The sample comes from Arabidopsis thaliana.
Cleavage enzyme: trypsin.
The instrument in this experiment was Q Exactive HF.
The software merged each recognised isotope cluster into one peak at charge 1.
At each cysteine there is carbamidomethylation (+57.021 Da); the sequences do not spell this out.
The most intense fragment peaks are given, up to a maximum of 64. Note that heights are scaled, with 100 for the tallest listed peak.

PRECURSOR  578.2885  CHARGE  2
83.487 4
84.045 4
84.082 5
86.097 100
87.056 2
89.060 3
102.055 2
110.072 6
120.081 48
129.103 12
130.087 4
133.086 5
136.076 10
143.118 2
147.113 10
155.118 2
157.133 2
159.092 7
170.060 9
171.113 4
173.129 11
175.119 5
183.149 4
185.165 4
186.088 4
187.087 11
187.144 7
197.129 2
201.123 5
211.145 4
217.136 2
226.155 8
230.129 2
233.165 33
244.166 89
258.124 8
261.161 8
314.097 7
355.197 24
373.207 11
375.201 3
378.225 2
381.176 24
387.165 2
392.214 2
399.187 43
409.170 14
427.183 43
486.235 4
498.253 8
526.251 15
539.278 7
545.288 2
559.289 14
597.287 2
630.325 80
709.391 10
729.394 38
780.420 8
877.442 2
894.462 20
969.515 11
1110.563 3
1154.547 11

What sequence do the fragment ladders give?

Given a precursor m/z of 578.2885 and a charge of 2+, the neutral mass equals 1154.562 Da.

Start at 19.018 (water plus a proton) and follow the y series from the C-terminus:
y1 147.113: +128.095 = K
y2 244.166: +97.053 = P
y3 373.207: +129.041 = E
y4 559.289: +186.082 = W
y5 630.325: +71.036 = A
y6 729.394: +99.069 = V
From the last y ion to the intact peptide (MH+): 426.18 = an unassigned stretch

Reading from the N-terminal end, the b series starts at a proton (1.007):
b 314.097: +313.090 = an unassigned stretch
b 427.183: +113.086 = L/I
b 526.251: +99.068 = V
b 597.287: +71.036 = A

Putting the steps together: (313.090 Da)LVAWEPK. This is not a full sequence. Mass does not tell L from I, so L stands for either.

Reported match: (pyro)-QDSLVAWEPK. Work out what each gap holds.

313.090 = (pyro)-QDS (calculated 313.091)
Whole peptide: calculated 1154.561 Da, measured 1154.562.

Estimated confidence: 99%
Fragment assignments:
86.097,Imm-L/I
244.166,y2
630.325,y5
399.187,a4
427.183,b4
729.394,y6
355.197,y3-H2O
526.251,b5
559.289,y4
409.170,b4-H2O
129.103,y1-H2O
173.129,int SL-CO
373.207,y3
147.113,y1
498.253,a5
258.124,int AW
226.155,y2-H2O
314.097,b3
159.092,Imm-W
201.123,int SL
84.082,Imm-K-NH3
130.087,y1-NH3
171.113,int VA
486.235,int VAWE
84.045,a1
102.055,Imm-E
597.287,b6
143.118,int VA-CO
230.129,int AW-CO
387.165,int AWE